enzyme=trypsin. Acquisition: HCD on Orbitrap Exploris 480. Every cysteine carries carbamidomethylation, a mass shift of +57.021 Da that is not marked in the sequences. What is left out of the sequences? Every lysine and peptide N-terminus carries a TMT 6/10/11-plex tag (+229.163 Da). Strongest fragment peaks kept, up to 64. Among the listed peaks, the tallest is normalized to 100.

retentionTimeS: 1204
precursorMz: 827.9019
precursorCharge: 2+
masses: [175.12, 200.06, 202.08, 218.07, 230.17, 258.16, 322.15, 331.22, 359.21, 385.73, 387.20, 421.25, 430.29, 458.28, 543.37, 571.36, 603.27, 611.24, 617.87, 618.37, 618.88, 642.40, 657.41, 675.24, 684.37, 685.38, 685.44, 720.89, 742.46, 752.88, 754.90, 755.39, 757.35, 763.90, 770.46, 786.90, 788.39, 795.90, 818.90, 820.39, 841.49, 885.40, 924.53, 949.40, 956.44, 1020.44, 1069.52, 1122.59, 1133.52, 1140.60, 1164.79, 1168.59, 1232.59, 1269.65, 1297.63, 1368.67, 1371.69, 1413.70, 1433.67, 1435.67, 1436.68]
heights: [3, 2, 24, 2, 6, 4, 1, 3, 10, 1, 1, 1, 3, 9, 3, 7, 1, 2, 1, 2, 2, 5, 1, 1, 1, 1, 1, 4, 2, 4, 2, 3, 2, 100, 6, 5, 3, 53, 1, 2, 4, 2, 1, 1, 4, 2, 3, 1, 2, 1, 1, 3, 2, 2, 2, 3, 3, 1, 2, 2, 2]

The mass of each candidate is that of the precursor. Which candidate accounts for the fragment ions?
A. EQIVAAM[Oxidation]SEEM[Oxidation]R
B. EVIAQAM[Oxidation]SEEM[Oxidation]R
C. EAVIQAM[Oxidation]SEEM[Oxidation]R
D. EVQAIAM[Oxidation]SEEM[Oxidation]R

Candidate B: EVIAQAM[Oxidation]SEEM[Oxidation]R. Ion matches (b and y): 5 for A, 8 for B, 6 for C and 6 for D.

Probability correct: 0.99
What each peak is: [(175.12, "y1"), (230.17, "cleaved tag"), (258.16, "y2-CH4SO"), (322.15, "y2"), (331.22, "a1"), (359.21, "b1"), (387.20, "y3-CH4SO"), (430.29, "a2"), (458.28, "b2"), (543.37, "a3"), (571.36, "b3"), (603.27, "y5-CH4SO"), (642.40, "b4"), (742.46, "a5"), (770.46, "b5"), (795.90, "p-CH4SO^2"), (818.90, "p-H2O^2"), (841.49, "b6"), (924.53, "b7-CH4SO"), (949.40, "y8-CH4SO"), (1020.44, "y9-CH4SO"), (1133.52, "y10-CH4SO"), (1140.60, "b9-CH4SO"), (1232.59, "y11-CH4SO"), (1269.65, "b10-CH4SO")]